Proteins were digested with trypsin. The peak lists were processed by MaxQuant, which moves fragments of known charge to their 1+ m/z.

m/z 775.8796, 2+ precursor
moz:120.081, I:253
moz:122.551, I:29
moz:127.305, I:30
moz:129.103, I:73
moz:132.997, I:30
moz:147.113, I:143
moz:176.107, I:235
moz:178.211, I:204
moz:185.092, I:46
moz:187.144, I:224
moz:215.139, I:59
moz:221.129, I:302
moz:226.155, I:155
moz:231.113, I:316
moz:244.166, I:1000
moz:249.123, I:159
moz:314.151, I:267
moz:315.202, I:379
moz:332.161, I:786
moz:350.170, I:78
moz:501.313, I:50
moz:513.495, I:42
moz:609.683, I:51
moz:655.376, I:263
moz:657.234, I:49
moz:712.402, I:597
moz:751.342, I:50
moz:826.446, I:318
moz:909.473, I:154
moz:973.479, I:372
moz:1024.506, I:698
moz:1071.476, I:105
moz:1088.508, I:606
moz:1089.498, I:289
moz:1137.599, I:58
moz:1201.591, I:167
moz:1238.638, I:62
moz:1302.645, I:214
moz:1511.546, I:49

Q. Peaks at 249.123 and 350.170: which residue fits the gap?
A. Taking the difference yields 101.047, in agreement with threonine (T), residue mass 101.048.

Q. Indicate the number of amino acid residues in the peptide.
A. The peptide is 15 residues long.

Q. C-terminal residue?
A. Lysine, K.

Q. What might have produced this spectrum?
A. FTTIDM(+15.99)NGPGSVAPK
Conf.: 0.99
Alternatives: none in contention

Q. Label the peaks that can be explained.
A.
* 120.081 = imm(F)
* 129.103 = y1-H2O+
* 147.113 = y1+
* 187.144 = int. TI-CO
* 215.139 = int. TI
* 221.129 = a2+
* 226.155 = y2-H2O+
* 231.113 = b2-H2O+
* 244.166 = y2+
* 249.123 = b2+
* 315.202 = y3+
* 332.161 = b3-H2O+
* 350.170 = b3+
* 501.313 = y5+
* 655.376 = y7+
* 712.402 = y8+
* 826.446 = y9+
* 973.479 = y10+
* 1024.506 = y11-CH4SO+
* 1071.476 = y11-NH3+
* 1088.508 = y11+
* 1137.599 = y12-CH4SO+
* 1201.591 = y12+
* 1238.638 = y13-CH4SO+
* 1302.645 = y13+

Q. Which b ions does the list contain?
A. b2 and b3.

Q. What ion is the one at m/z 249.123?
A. The ion at m/z 249.123 is b2+, corresponding to the first 2 residues (FT), charge 1+.

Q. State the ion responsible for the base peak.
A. The peak at m/z 244.166 comes from y2+, that is, the last 2 residues (PK), charge 1+.